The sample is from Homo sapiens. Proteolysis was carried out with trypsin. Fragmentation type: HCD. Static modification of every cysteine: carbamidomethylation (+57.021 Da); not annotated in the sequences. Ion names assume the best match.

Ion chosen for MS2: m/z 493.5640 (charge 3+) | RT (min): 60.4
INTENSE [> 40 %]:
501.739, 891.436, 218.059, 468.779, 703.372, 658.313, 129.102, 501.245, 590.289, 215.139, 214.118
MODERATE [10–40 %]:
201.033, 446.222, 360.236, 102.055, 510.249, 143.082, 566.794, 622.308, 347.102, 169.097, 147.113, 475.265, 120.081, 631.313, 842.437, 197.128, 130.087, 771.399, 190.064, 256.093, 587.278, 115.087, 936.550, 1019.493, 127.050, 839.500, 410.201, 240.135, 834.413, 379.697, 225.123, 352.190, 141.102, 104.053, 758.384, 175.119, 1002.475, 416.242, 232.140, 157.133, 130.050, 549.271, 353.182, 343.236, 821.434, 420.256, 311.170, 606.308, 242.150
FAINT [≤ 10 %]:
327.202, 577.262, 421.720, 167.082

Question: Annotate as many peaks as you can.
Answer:
- 501.739: y9-NH3++
- 891.436: y8
- 218.059: b2
- 703.372: y6
- 501.245: y9-H2O++
- 590.289: y5
- 446.222: y8++
- 360.236: y3
- 102.055: imm E
- 510.249: y9++
- 566.794: y10++
- 622.308: y11-H2O++
- 347.102: b3
- 475.265: y4
- 631.313: y11++
- 190.064: a2
- 1019.493: y9
- 834.413: y7
- 352.190: y6++
- 104.053: imm M
- 175.119: y1
- 1002.475: y9-NH3
- 232.140: y2
- 242.150: internal IQ

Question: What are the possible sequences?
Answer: GCEIQGMLDDKGR
ID confidence: 0.99

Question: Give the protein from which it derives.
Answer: RNA helicase aquarius (AQR, O60306), residues 594 to 606.

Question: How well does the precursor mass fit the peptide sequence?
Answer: m/z (calc) = 493.5624; error = +3.3 ppm.